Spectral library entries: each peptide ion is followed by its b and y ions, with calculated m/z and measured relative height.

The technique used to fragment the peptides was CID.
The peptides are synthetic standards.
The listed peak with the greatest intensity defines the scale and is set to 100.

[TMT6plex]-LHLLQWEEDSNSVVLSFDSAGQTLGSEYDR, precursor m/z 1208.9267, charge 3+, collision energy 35
343.254 (2.7) = b1+
453.209 (5.5) = y3+
480.313 (4.1) = b2+
510.813 (2.7) = b6++
534.751 (1.4) = y9++
563.262 (2.7) = y10++
575.335 (4.1) = b7++
582.252 (6.8) = y4+
593.397 (11.0) = b3+
598.781 (2.7) = y11++
642.297 (2.7) = y12++
669.284 (11.0) = y5+
697.369 (21.9) = b9++
699.810 (6.8) = y13++
706.481 (17.8) = b4+
726.305 (35.6) = y6+
740.885 (9.6) = b10++
773.344 (12.3) = y14++
797.907 (16.4) = b11++
816.860 (11.0) = y15++
834.540 (23.3) = b5+
839.389 (20.5) = y7+
841.423 (37.0) = b12++
873.402 (19.2) = y16++
890.957 (27.4) = b13++
922.937 (39.7) = y17++
940.437 (100.0) = y8+
972.471 (15.1) = y18++
997.033 (42.5) = b15++
1020.619 (30.1) = b6+
1040.549 (20.5) = b16++
1068.496 (19.2) = y9+
1073.008 (9.6) = y20++
1114.083 (12.3) = b17++
1116.524 (15.1) = y21++
1125.517 (49.3) = y10+
1149.662 (24.7) = b7+
1171.597 (42.5) = b18++
1174.038 (31.5) = y22++
1196.554 (8.2) = y11+
1215.113 (5.5) = b19++
1238.559 (9.6) = y23++
1250.631 (16.4) = b20++
1278.704 (47.9) = b8+
1283.586 (26.0) = y12+
1303.080 (8.2) = y24++
1343.172 (12.3) = b22++
1393.731 (34.3) = b9+
1396.120 (9.6) = y25++
1398.613 (24.7) = y13+
1450.237 (20.5) = b24++
1460.149 (6.8) = y26++
1478.748 (17.8) = b25++
1480.763 (9.6) = b10+
1516.691 (5.5) = y27++
1522.264 (6.8) = b26++
1545.682 (20.5) = y14+
1573.234 (2.7) = y28++
1586.785 (5.5) = b27++
1594.806 (9.6) = b11+
1632.714 (31.5) = y15+
1641.763 (2.7) = y29++
1668.317 (5.5) = b28++
1681.838 (8.2) = b12+
1725.831 (11.0) = b29++
1745.798 (19.2) = y16+
1780.907 (12.3) = b13+
1844.866 (11.0) = y17+
1879.975 (8.2) = b14+
1943.935 (6.8) = y18+
1993.059 (4.1) = b15+

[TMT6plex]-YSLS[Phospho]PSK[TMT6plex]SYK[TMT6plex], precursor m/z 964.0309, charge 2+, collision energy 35
376.276 (9.0) = y1+
393.234 (8.0) = b1+
480.266 (8.0) = b2+
539.339 (7.0) = y2+
584.361 (7.0) = y6++
593.350 (12.0) = b3+
626.371 (20.0) = y3+
760.348 (3.0) = b4+
767.918 (7.0) = y9++
776.397 (38.0) = b9++
857.401 (2.0) = b5+
944.433 (1.0) = b6+
983.629 (8.0) = y4+
1070.661 (1.0) = y5+
1167.714 (100.0) = y6+
1301.691 (6.0) = b7+
1334.712 (4.0) = y7+
1447.796 (3.0) = y8+
1534.828 (3.0) = y9+
1551.786 (1.0) = b9+

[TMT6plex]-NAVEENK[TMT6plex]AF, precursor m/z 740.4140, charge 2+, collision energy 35
344.213 (21.0) = b1+
415.250 (31.0) = b2+
483.758 (11.0) = y6++
514.319 (28.0) = b3+
568.811 (1.0) = y8++
594.381 (9.0) = y3+
622.356 (78.0) = b7++
643.361 (48.0) = b4+
657.875 (97.0) = b8++
708.424 (100.0) = y4+
772.404 (23.0) = b5+
837.467 (28.0) = y5+
886.447 (8.0) = b6+
966.509 (38.0) = y6+
1065.578 (26.0) = y7+
1136.615 (22.0) = y8+

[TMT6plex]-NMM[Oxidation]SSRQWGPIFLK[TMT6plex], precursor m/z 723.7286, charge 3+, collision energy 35
376.276 (42.8) = y1+
489.360 (28.6) = y2+
633.800 (100.0) = b8++
636.428 (14.3) = y3+
846.565 (42.8) = y5+
903.586 (14.3) = y6+

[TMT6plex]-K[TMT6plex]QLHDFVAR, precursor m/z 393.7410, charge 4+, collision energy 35
175.119 (5.0) = y1+
246.156 (12.0) = y2+
286.492 (1.0) = y7+++
294.218 (2.0) = b1++
322.548 (25.0) = b4+++
345.224 (29.0) = y3+
358.247 (20.0) = b2++
360.890 (100.0) = b5+++
372.693 (4.0) = y6++
409.913 (15.0) = b6+++
414.789 (64.0) = b3++
442.936 (3.0) = b7+++
466.615 (2.0) = b8+++
483.318 (32.0) = b4++
492.293 (28.0) = y4+
493.264 (9.0) = y8++
540.832 (21.0) = b5++
607.320 (27.0) = y5+
614.366 (3.0) = b6++

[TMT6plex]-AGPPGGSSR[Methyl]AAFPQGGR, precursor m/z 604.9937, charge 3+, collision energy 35
175.119 (4.0) = y1+
257.640 (7.0) = y5++
289.162 (6.0) = y3+
301.207 (21.0) = b1+
331.174 (2.0) = y6++
358.229 (28.0) = b2+
417.220 (4.0) = y4+
455.282 (12.0) = b3+
487.270 (5.0) = y9++
505.783 (38.0) = b9++
514.273 (52.0) = y5+
530.786 (5.0) = y10++
541.301 (8.0) = b10++
552.334 (3.0) = b4+
574.302 (10.0) = y11++
576.820 (25.0) = b11++
609.356 (6.0) = b5+
631.323 (2.0) = y13++
650.354 (69.0) = b12++
661.342 (22.0) = y6+
666.377 (17.0) = b6+
679.850 (10.0) = y14++
698.880 (6.0) = b13++
728.376 (45.0) = y15++
732.379 (23.0) = y7+
753.409 (15.0) = b7+
756.887 (100.0) = y16++
762.910 (28.0) = b14++
791.420 (26.0) = b15++
803.416 (33.0) = y8+
819.931 (73.0) = b16++
840.441 (11.0) = b8+
1299.701 (3.0) = b12+

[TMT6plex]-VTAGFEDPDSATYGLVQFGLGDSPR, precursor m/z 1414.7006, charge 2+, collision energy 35
430.286 (3.0) = b2+
501.323 (4.0) = b3+
531.252 (1.0) = y5+
558.345 (6.0) = b4+
701.358 (4.0) = y7+
705.413 (7.0) = b5+
834.456 (10.0) = b6+
848.426 (6.0) = y8+
949.483 (100.0) = b7+
976.485 (10.0) = y9+
997.976 (1.0) = y19++
1046.536 (1.0) = b8+
1075.553 (8.0) = y10+
1161.562 (27.0) = b9+
1164.543 (1.0) = y22++
1188.637 (3.0) = y11+
1245.659 (11.0) = y12+
1248.595 (3.0) = b10+
1250.585 (1.0) = y24++
1319.632 (4.0) = b11+
1420.679 (1.0) = b12+
1509.770 (7.0) = y14+
1580.807 (5.0) = y15+
1583.743 (3.0) = b13+
1640.764 (3.0) = b14+
1667.839 (36.0) = y16+
1753.848 (5.0) = b15+
1782.866 (1.0) = y17+
1852.917 (5.0) = b16+
1879.918 (74.0) = y18+
1980.975 (3.0) = b17+
1994.945 (5.0) = y19+

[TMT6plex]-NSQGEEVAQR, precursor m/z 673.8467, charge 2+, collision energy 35
303.178 (4.0) = y2+
344.213 (22.0) = b1+
374.215 (13.0) = y3+
431.245 (11.0) = b2+
458.728 (4.0) = y8++
473.283 (60.0) = y4+
502.244 (4.0) = y9++
559.304 (33.0) = b3+
602.326 (43.0) = y5+
616.325 (13.0) = b4+
731.368 (5.0) = y6+
745.368 (63.0) = b5+
788.390 (34.0) = y7+
874.410 (100.0) = b6+
916.448 (15.0) = y8+
973.479 (55.0) = b7+
1003.480 (36.0) = y9+
1044.516 (38.0) = b8+
1172.574 (41.0) = b9+

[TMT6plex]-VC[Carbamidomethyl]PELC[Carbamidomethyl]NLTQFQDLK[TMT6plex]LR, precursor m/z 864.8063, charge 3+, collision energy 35
288.203 (3.0) = y2+
323.234 (1.5) = y3++
329.239 (20.9) = b1+
379.776 (85.1) = y4++
437.290 (6.0) = y5++
489.269 (40.3) = b2+
501.319 (4.5) = y6++
574.853 (11.9) = y7++
586.322 (10.4) = b3+
638.882 (10.4) = y8++
645.461 (13.4) = y3+
689.406 (23.9) = y9++
715.365 (44.8) = b4+
745.948 (13.4) = y10++
758.545 (34.3) = y4+
802.970 (7.5) = y11++
828.449 (47.8) = b5+
873.572 (13.4) = y5+
882.985 (10.4) = y12++
939.527 (41.8) = y13++
988.479 (19.4) = b6+
1001.630 (22.4) = y6+
1004.048 (10.4) = y14++
1052.575 (88.0) = y15++
1102.522 (26.9) = b7+
1132.590 (100.0) = y16++
1148.699 (29.9) = y7+
1153.108 (25.4) = b15++
1209.650 (46.3) = b16++
1215.606 (11.9) = b8+
1276.757 (14.9) = y8+
1316.654 (9.0) = b9+
1377.805 (17.9) = y9+
1444.713 (7.5) = b10+
1490.889 (3.0) = y10+
1591.781 (3.0) = b11+
1604.932 (4.5) = y11+
1719.840 (3.0) = b12+
1764.963 (3.0) = y12+
1834.867 (23.9) = b13+
1947.951 (3.0) = b14+

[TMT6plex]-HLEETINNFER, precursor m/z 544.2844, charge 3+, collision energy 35
175.119 (3.0) = y1+
304.162 (6.0) = y2+
367.229 (12.0) = b1+
451.230 (12.0) = y3+
480.313 (11.0) = b2+
511.749 (4.0) = y8++
533.790 (12.0) = b7++
565.273 (20.0) = y4+
590.812 (9.0) = b8++
609.356 (14.0) = b3+
664.346 (4.0) = b9++
679.316 (100.0) = y5+
728.867 (7.0) = b10++
738.398 (12.0) = b4+
792.400 (15.0) = y6+
839.446 (17.0) = b5+
893.448 (8.0) = y7+
952.530 (4.0) = b6+
1022.490 (5.0) = y8+

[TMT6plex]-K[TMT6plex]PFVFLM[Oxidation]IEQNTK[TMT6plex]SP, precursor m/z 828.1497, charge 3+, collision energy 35
452.258 (2.0) = y6++
465.812 (3.0) = b4++
539.347 (5.0) = b5++
560.361 (4.0) = y3+
573.322 (2.0) = y8++
587.428 (3.0) = b1+
595.889 (11.0) = b6++
661.408 (5.0) = y4+
669.406 (19.0) = b7++
684.481 (3.0) = b2+
725.948 (9.0) = b8++
775.451 (16.0) = y5+
790.470 (100.0) = b9++
854.499 (9.0) = b10++
903.510 (6.0) = y6+
911.521 (9.0) = b11++
930.618 (4.0) = b4+
962.044 (5.0) = b12++
1032.552 (6.0) = y7+
1077.686 (2.0) = b5+
1140.673 (2.0) = b13++
1145.636 (3.0) = y8+
1184.189 (2.0) = b14++
1190.770 (3.0) = b6+
1292.672 (1.0) = y9+
1337.806 (1.0) = b7+

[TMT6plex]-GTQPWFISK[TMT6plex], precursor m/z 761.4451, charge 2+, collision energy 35
287.192 (5.0) = b1+
376.276 (15.0) = y1+
388.239 (15.0) = b2+
463.308 (38.0) = y2+
503.800 (2.0) = y6++
516.298 (61.0) = b3+
576.392 (25.0) = y3+
613.351 (3.0) = b4+
723.460 (25.0) = y4+
799.430 (16.0) = b5+
909.540 (10.0) = y5+
946.498 (26.0) = b6+
1006.592 (100.0) = y6+
1059.583 (25.0) = b7+
1134.651 (6.0) = y7+
1146.615 (13.0) = b8+
1235.699 (5.0) = y8+

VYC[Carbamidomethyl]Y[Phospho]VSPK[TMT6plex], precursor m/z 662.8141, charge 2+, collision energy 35
263.139 (2.0) = b2+
376.276 (19.0) = y1+
423.170 (10.0) = b3+
473.328 (100.0) = y2+
531.748 (73.0) = y6++
560.361 (59.0) = y3+
613.280 (7.0) = y7++
765.268 (38.0) = b5+
852.300 (31.0) = b6+
902.459 (14.0) = y5+
949.353 (4.0) = b7+
1062.489 (3.0) = y6+